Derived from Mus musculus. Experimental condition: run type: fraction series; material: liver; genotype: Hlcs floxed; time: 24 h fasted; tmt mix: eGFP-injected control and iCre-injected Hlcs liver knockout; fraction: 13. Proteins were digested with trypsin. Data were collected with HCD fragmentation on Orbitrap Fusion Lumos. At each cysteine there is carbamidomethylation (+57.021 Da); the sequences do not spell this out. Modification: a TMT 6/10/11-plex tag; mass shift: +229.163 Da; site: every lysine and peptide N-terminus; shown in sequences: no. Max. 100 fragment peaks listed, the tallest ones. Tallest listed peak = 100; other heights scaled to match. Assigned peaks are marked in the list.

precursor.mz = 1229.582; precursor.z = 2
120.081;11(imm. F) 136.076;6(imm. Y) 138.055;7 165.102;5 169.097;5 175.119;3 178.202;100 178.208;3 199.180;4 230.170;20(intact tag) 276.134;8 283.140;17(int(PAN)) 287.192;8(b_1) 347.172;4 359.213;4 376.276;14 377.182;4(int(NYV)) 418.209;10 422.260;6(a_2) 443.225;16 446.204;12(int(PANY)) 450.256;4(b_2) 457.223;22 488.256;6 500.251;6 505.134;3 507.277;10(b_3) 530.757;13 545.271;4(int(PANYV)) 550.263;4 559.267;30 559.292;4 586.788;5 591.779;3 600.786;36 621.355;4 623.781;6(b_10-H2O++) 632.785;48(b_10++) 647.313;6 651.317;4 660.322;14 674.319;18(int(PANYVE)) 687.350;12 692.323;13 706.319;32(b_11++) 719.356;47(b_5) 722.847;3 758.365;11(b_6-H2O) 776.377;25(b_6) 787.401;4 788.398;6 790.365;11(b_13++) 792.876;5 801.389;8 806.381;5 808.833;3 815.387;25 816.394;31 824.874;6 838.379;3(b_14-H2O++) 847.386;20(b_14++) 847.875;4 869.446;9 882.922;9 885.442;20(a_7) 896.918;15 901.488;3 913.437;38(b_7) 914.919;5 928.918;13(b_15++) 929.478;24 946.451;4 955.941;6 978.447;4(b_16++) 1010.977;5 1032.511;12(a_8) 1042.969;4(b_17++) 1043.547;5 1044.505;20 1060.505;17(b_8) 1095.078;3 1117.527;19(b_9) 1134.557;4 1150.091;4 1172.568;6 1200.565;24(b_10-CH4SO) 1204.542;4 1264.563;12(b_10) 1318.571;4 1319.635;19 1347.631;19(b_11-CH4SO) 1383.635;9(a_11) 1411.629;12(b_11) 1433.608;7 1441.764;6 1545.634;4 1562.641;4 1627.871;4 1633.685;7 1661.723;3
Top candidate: GYGPDGHFGM[Oxidation]FPANYVELIE 99%
Modifications: oxidation on M10 | Formula: C111[13C]4H161N24[15N]O33S | Measured neutral mass: 2457.149 Da | Stretches of unproven order: P4-D5, P12-A13, L18-E20